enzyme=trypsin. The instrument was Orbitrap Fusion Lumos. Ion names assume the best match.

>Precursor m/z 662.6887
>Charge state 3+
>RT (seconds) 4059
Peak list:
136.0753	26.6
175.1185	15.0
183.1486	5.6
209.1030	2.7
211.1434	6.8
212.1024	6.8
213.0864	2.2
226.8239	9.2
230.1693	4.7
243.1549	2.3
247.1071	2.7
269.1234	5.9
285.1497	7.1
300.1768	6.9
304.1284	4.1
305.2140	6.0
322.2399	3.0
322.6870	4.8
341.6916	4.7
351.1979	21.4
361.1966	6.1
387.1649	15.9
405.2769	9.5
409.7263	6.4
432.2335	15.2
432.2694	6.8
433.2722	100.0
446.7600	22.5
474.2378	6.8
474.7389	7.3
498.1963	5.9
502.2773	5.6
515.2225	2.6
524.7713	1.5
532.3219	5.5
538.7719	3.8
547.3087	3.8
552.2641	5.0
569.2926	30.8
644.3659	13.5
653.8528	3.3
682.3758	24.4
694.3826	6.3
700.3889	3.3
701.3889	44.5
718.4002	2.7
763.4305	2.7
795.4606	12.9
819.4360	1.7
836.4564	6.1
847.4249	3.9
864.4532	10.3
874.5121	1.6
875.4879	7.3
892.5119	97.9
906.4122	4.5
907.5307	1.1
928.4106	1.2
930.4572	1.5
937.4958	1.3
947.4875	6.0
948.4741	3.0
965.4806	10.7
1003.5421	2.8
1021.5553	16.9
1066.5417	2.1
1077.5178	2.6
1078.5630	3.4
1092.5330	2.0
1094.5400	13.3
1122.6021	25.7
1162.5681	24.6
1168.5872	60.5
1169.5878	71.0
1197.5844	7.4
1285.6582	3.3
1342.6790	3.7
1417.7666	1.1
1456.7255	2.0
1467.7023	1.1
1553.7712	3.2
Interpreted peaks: y1 +R (175.1185) | y2 +W (361.1966) | y3 +A (432.2335) | y4 +H (569.2926) | y4 2+ (285.1497) | y5 +L (682.3758) | y5 2+ (341.6916) | y6 +L (795.4606) | y7 +P (892.5119) | y7 2+ (446.7600) | y8 +E (1021.5553) | y9 +T (1122.6021) | y10 +Y (1285.6582) | y11 +G (1342.6790) | y12 +N (1456.7255) | y13 +P (1553.7712) | b1 +[TMTpro]-Q (433.2722) | b3 +PN (644.3659) | b4 +G (701.3889) | b5 +Y (864.4532) | b7 +TE (1094.5400) | b10 +PLL (1417.7666) | y4-NH3 (552.2641) | y7-NH3 (875.4879) | y8-H2O (1003.5421) | y8-H2O 2+ (502.2773) | b5-NH3 (847.4249) | b6-H2O (947.4875) | b6-NH3 (948.4741) | b7-NH3 (1077.5178) | a1 (405.2769) | a5 (836.4564) | a7 (1066.5417) | internal PL-CO (183.1486) | internal HA (209.1030) | internal PL (211.1434) | internal PN (212.1024) | internal PNG (269.1234) | internal PLLHA (532.3219) | internal PLLHAW (718.4002) | immonium Y (136.0753) | tag ion (305.2140)
Proposed peptides:
#1 [TMTpro]-QPNGYTEPLLHAWR, 0.99
Modified residues: a TMTpro tag on the N-terminus
Monoisotopic mass: 1985.0444 Da
Share of listed intensity explained: 64%
Measured neutral mass: 1985.044 Da
Residues the ladder does not order: none